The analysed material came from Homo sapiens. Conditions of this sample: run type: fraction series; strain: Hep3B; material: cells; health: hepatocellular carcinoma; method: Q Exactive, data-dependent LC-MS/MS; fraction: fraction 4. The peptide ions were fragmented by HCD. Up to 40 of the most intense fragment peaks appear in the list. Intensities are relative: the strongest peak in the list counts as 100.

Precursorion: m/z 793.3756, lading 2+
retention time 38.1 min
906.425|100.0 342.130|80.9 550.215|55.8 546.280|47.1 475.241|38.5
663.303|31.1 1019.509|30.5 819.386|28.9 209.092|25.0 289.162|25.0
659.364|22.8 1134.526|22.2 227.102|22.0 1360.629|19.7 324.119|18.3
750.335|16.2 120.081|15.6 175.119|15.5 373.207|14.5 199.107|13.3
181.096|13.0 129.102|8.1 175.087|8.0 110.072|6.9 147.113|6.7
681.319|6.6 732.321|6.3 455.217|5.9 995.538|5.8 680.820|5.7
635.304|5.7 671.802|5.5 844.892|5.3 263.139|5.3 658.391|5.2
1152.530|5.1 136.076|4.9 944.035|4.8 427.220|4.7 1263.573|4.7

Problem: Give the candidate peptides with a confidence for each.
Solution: QPPEDISC[Carbamidomethyl]IAWNR
P(correct): 99%

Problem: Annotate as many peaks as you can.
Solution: y(1) (175.119), int. PE-28 (199.107), b(2)-17 (209.092), int. PE (227.102), y(2) (289.162), int. PED-18 (324.119), int. PED (342.130), int. PEDI (455.217), y(3) (475.241), y(4) (546.280), b(5)-17 (550.215), y(5) (659.364), b(6)-17 (663.303), y(11)^2+ (680.820), y(11)^2+ isotope (681.319), b(7)-17 (750.335), y(6) (819.386), y(7) (906.425), y(8) (1019.509), y(9) (1134.526), y(10) (1263.573), y(11) (1360.629)

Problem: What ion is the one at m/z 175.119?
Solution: Assignment for m/z 175.119: y(1), i.e. the last residue (R), charge 1+.

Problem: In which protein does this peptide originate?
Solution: Protein transport protein Sec31A (SEC31A, O94979), residues 166 to 178.

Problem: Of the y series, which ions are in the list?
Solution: y1, y2, y3, y4, y5, y6, y7, y8, y9, y10 and y11.